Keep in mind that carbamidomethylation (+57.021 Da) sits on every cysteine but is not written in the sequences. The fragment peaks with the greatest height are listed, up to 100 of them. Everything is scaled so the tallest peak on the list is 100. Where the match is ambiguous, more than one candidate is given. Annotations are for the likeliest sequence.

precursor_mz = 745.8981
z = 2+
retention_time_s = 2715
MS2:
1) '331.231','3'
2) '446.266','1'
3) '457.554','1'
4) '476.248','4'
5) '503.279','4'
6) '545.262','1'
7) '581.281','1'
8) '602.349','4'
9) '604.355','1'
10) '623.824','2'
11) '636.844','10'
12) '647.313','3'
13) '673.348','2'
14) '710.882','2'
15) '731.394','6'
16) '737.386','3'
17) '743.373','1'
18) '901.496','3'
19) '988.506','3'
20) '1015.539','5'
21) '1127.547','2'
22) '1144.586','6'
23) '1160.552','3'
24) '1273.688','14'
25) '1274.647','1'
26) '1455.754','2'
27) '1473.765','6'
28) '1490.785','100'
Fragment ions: 331.231 y(3), 446.266 y(4), 503.279 y(5), 602.349 y(6), 731.394 y(7), 901.496 y(9), 1015.539 y(10), 1144.586 y(11), 636.844 y(12)^2, 476.248 b(4), 647.313 b(6), 988.506 b(9), 1160.552 b(11), 1127.547 y(11)-NH3, 743.373 b(7)-NH3, 737.386 precursor-NH3^2, 1490.785 precursor
First choice: AFKENGIEVGDIAK (confident, 99%)
PTMs: none | Chemical formula: C66H107N17O22 | Bonds covered: 10 of 13 | Source protein: Glycine dehydrogenase (decarboxylating) (gcvP, A5FMT0) | Organism: Flavobacterium johnsoniae | Residues whose order the peaks leave open: A1-F2, I12-K14

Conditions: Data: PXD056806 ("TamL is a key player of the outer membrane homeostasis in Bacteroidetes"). The sample was taken from Flavobacterium johnsoniae. Experimental condition: medium: CYE medium. Peptides were produced with trypsin as the protease. Spectra were acquired on timsTOF Pro.